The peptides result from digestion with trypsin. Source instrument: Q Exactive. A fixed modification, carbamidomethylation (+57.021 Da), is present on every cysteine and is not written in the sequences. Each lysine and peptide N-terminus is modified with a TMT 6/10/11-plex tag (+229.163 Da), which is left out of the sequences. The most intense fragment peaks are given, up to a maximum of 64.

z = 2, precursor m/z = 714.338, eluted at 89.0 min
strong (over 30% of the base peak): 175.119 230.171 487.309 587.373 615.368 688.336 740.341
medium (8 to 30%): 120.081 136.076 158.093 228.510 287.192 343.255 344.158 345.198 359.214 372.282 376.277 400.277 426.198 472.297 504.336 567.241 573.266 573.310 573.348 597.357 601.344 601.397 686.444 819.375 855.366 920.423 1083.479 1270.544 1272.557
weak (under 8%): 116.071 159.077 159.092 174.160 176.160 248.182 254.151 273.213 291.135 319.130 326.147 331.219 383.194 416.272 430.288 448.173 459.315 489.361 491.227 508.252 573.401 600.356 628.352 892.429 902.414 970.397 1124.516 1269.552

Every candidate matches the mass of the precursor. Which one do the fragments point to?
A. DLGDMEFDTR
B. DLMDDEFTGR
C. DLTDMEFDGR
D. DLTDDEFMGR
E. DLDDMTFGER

DLDDMTFGER, option E. Counting the matched b and y ions gives 4 for A, 5 for B, 4 for C, 4 for D and 12 for E.

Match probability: 0.99
Annotated peaks: 230.171 whole tag | 688.336 b4 | 175.119 y1 | 740.341 y6 | 345.198 b1 | 120.081 Imm-F | 573.310 b3 | 1083.479 y9 | 855.366 y7 | 819.375 b5 | 158.093 y1-NH3 | 920.423 b6 | 344.158 y3-NH3 | 902.414 b6-H2O | 508.252 y4 | 1124.516 b8 | 892.429 a6 | 970.397 y8 | 430.288 a2 | 491.227 y4-NH3